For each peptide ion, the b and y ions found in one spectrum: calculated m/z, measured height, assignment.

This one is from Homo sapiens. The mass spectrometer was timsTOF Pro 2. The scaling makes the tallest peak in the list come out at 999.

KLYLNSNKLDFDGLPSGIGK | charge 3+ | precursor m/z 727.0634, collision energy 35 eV
317.218 839 y3
405.250 787 b3
518.334 357 b4
537.819 642 b9++
558.325 685 y6
595.332 729 b10++
609.822 751 y12++
668.867 561 b11++
719.409 153 b6
726.380 685 b12++
728.430 773 y8
774.407 890 y15++
831.428 387 y16++
833.452 321 b7
843.457 350 y9
887.970 999 y17++
931.986 416 b17++
961.547 284 b8
969.502 948 y18++
988.528 423 b18++
990.525 306 y10
1026.044 635 y19++
1105.552 335 y11

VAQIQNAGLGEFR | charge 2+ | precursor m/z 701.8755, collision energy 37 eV
299.171 204 b3
322.187 181 y2
412.255 321 b4
508.251 152 y4
540.314 149 b5
621.336 235 y5
654.357 198 b6
678.357 350 y6
725.394 169 b7
749.394 144 y7
782.416 253 b8
863.437 333 y8
895.500 221 b9
952.521 195 b10
991.496 999 y9
1081.564 215 b11
1104.580 172 y10
1228.632 132 b12
1232.638 204 y11
1303.675 256 y12

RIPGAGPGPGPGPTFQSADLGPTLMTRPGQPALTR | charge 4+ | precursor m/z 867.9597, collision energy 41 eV
270.192 248 b2
353.703 639 b8++
424.267 476 b4
430.741 878 b10++
479.267 497 b11++
495.304 307 b5
507.778 396 b12++
552.325 418 b6
556.304 608 b13++
606.828 523 b14++
614.335 502 y11++
649.378 264 b7
670.877 428 y12++
680.362 555 b15++
706.399 999 b8
721.401 433 y13++
744.391 502 b16++
769.927 476 y14++
787.907 386 b17++
798.438 809 y15++
803.452 322 b9
823.426 333 b18++
839.473 217 y8
854.980 925 y16++
860.474 560 b10
880.939 486 b19++
912.493 396 y17++
937.481 360 b20++
948.012 433 y18++
965.992 571 b21++
991.528 677 y19++
1014.518 259 b22++
1014.548 312 b12
1055.557 391 y20++
1129.092 433 y21++
1179.615 190 y22++
1212.648 629 b14
1228.142 724 y23++
1256.652 565 y24++
1305.179 481 y25++
1359.717 254 b15
1456.745 48 b30++
1538.847 48 y14

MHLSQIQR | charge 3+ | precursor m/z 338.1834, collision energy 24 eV
269.107 345 b2
303.178 476 y2
382.191 999 b3
416.262 961 y3
469.223 327 b4
597.281 327 b5
631.352 607 y5

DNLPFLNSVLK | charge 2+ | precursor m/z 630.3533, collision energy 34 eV
230.077 556 b2
343.161 179 b3
440.214 236 b4
446.297 295 y4
560.340 141 y5
673.424 387 y6
820.493 799 y7
917.545 999 y8
1000.510 236 b9
1030.630 186 y9

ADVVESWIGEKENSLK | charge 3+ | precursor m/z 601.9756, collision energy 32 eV
260.197 153 y2
286.140 139 b3
347.229 144 y3
385.208 127 b4
452.740 156 y8++
461.272 156 y4
509.282 297 y9++
514.251 92 b5
590.314 271 y5
601.283 111 b6
602.322 130 y10++
645.838 334 y11++
710.359 999 y12++
718.409 108 y6
759.894 863 y13++
809.428 214 y14++
829.407 151 b15++
847.452 71 y7
866.941 238 y15++
900.446 106 b8
904.473 612 y8
1017.557 247 y9
1203.637 141 y10
1290.669 78 y11
1419.711 61 y12

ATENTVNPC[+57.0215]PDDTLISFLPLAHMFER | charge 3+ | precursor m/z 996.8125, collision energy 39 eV
302.135 430 b3
416.178 487 b4
451.230 264 y3
500.755 466 y8++
517.225 528 b5
582.270 119 y4
616.294 362 b6
674.348 543 y11++
719.329 233 y5
730.337 606 b7
730.890 668 y12++
790.366 207 y6
827.389 285 b8
987.420 166 b9
1000.503 399 y8
1001.509 569 y17++
1081.524 575 y18++
1113.587 259 y9
1130.050 999 y19++
1187.072 481 y20++
1236.606 714 y21++
1260.656 362 y10
1287.130 414 y22++
1344.151 600 y23++
1347.688 124 y11
1407.659 393 b25++
1408.673 217 y24++
1528.658 171 b14

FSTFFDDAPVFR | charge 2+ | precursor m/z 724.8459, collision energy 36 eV
322.187 770 y2
336.155 313 b3
483.224 397 b4
518.309 500 y4
589.346 680 y5
630.292 277 b5
704.373 283 y6
819.400 999 y7
860.346 475 b7
931.383 307 b8
966.468 548 y8
1113.536 548 y9
1127.504 415 b10
1214.584 590 y10
1301.616 578 y11